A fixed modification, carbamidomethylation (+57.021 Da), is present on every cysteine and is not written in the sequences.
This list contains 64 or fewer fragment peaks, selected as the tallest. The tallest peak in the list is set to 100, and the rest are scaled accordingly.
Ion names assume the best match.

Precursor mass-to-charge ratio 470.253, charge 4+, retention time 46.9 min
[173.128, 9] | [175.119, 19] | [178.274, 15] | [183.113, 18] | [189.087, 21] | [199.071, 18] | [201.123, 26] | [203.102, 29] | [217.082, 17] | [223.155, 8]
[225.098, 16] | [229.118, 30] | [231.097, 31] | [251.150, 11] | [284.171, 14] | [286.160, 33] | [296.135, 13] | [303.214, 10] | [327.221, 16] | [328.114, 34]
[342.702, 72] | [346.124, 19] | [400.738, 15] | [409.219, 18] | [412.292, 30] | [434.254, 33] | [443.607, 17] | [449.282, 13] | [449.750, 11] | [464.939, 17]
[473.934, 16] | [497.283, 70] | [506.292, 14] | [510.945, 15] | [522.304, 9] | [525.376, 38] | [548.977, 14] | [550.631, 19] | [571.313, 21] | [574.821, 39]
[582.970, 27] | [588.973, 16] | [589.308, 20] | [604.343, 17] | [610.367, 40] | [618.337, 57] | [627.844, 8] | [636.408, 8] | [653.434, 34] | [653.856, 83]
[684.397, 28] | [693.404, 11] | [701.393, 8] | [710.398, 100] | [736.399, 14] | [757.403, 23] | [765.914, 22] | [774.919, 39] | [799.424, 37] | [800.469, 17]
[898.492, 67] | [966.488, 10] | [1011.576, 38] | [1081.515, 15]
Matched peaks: 175.12 -> y1, 189.09 -> internal DT-28, 199.07 -> internal DT-18, 201.12 -> a2, 203.10 -> internal TE-28, 217.08 -> internal DT, 223.16 -> internal HI-28, 225.10 -> internal SH, 229.12 -> b2, 231.10 -> internal TE, 251.15 -> internal HI, 286.16 -> y4^2+, 296.14 -> internal ASH, 303.21 -> y2, 328.11 -> internal DTE-18, 342.70 -> y5^2+, 346.12 -> internal DTE, 409.22 -> internal LASH, 434.25 -> y3, 449.75 -> y7^2+, 473.93 -> y12^3+, 497.28 -> y8-18^2+, 506.29 -> y8^2+, 550.63 -> y14^3+, 571.31 -> y4, 574.82 -> y9^2+, 588.97 -> y15^3+, 589.31 -> y15^3+ 13C, 618.34 -> y10^2+, 653.86 -> y11^2+, 684.40 -> y5, 701.39 -> y12-18^2+, 710.40 -> y12^2+, 765.91 -> y13-18^2+, 774.92 -> y13^2+, 799.42 -> y6, 898.49 -> y7, 1011.58 -> y8
Ranking: {"IDTELASHIVDLHMKR": "99%"}
Modified residues: none | Elemental formula: C81H136N24O25S | Matched intensity: 71% | Cleavages seen: 15 of 15 | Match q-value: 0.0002 | From protein: DNA replication licensing factor MCM6 (MCM6, P53091) | Residues: 723-738 | Measured neutral mass: 1876.983 Da | Order not shown by the fragments: none

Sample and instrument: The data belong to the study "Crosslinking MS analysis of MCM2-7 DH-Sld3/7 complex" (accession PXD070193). Material from Saccharomyces cerevisiae was analysed. The sample: run type: fraction series; material: purified MCM2-7 double hexamer-Sld3/Sld7 protein complex; treatment: BS3 crosslinking; dose: 5 mM BS3; extract: tryptic peptides, size exclusion enriched crosslinked peptides; fraction: SEC fraction 10. The digesting enzyme was trypsin. MS/MS acquired on Orbitrap Fusion Lumos.